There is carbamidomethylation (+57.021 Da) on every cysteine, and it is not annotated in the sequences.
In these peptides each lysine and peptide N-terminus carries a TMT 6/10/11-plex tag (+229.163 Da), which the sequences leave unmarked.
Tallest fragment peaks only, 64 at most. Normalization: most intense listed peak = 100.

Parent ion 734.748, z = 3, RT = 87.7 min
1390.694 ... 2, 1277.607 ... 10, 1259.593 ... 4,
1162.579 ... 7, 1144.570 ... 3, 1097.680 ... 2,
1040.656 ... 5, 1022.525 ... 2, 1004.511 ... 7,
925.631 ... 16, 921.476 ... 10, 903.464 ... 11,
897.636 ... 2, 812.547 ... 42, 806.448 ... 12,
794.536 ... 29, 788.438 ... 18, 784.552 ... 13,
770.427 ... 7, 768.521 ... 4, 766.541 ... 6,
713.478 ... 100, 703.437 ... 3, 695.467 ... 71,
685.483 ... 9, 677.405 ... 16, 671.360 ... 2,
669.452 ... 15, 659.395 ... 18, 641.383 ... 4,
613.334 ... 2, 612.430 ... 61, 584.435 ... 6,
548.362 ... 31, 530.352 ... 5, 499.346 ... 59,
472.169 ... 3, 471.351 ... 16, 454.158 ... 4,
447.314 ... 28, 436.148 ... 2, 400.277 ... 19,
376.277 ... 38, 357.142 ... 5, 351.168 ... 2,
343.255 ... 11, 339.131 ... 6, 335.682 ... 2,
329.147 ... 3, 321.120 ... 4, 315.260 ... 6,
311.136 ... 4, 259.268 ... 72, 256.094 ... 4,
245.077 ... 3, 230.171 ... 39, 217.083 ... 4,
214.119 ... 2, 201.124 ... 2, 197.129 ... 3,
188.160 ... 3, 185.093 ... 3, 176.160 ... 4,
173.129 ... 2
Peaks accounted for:
376.277,y1
447.314,y2
548.362,y3
677.405,y4
806.448,y5
921.476,y6
1022.525,y7
1277.607,y10
1390.694,y11
343.255,b1
400.277,b2
499.346,b3
612.430,b4
713.478,b5
812.547,b6
925.631,b7
530.352,y3-H2O
659.395,y4-H2O
788.438,y5-H2O
903.464,y6-H2O
1004.511,y7-H2O
1162.579,y9-H2O
1259.593,y10-H2O
695.467,b5-H2O
794.536,b6-H2O
315.260,a1
471.351,a3
584.435,a4
685.483,a5
784.552,a6
897.636,a7
173.129,int(TV-CO)
201.124,int(TV)
217.083,int(TD)
245.077,int(DE)
256.094,int(N[Ammonia-loss]GT)
357.142,int(N[Ammonia-loss]GTT)
230.171,intact tag
Possible sequences:
1) IGVLTVLN[Ammonia-loss]GTTDEETAK - 75%
2) another sequence or form - 25%

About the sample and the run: Sample from Bacillus subtilis PY79. Protease: trypsin. The data come from Orbitrap Fusion.